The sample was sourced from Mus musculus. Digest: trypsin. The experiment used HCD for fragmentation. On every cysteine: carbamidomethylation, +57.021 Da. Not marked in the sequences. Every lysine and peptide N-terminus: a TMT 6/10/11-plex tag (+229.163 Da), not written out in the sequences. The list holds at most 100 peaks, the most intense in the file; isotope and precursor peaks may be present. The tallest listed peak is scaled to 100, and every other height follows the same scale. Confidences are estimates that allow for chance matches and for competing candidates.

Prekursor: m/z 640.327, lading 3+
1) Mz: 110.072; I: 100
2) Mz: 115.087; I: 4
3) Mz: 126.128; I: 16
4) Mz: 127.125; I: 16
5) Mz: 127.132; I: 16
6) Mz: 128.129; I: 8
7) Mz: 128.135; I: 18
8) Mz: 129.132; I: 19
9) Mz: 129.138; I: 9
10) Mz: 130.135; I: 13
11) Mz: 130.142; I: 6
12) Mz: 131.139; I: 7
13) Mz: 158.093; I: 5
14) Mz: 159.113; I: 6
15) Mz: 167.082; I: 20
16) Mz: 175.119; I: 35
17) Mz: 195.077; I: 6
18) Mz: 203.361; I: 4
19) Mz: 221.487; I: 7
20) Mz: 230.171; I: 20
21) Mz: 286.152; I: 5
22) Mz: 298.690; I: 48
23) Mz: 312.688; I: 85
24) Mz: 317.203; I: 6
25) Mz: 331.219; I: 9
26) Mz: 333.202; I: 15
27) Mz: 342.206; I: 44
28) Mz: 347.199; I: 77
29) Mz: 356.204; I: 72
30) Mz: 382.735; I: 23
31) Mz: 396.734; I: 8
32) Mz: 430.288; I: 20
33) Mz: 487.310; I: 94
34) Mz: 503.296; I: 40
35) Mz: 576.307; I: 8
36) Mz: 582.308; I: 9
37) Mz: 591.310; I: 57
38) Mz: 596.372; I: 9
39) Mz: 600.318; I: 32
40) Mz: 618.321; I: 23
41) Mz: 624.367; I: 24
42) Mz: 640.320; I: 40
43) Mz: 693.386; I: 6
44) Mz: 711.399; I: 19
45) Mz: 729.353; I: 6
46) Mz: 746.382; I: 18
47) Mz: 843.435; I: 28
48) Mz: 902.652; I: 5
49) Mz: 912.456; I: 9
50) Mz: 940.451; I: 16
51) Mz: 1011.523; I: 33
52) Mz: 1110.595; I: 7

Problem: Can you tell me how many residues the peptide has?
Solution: A total of 15 residues.

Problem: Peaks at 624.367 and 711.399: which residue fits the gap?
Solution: That is a gap of 87.032, so it matches serine (S) (residue mass 87.032).

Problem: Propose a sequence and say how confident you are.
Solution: TVGHSVVS[Phospho]PQDTVQR
Conf.: secure

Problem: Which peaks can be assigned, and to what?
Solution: 110.07 is Imm-H | 126.13 is reporter ion | 127.13 is reporter ion | 127.13 is reporter ion | 128.13 is reporter ion | 128.14 is reporter ion | 129.13 is reporter ion | 129.14 is reporter ion | 130.14 is reporter ion | 130.14 is reporter ion | 131.14 is reporter ion | 158.09 is y_1-17 | 175.12 is y_1 | 230.17 is tag ion | 286.15 is y_2-17 | 312.69 is b_4^2 | 331.22 is b_1 | 347.20 is b_5-18^2 | 356.20 is b_5^2 | 396.73 is b_6-18^2 | 430.29 is b_2 | 487.31 is b_3 | 503.30 is y_4 | 596.37 is a_4 | 618.32 is y_5 | 624.37 is b_4 | 693.39 is b_5-18 | 711.40 is b_5 | 729.35 is y_6-17 | 746.38 is y_6 | 843.44 is y_7 | 912.46 is y_8-98 | 1011.52 is y_9-98 | 1110.60 is y_10-98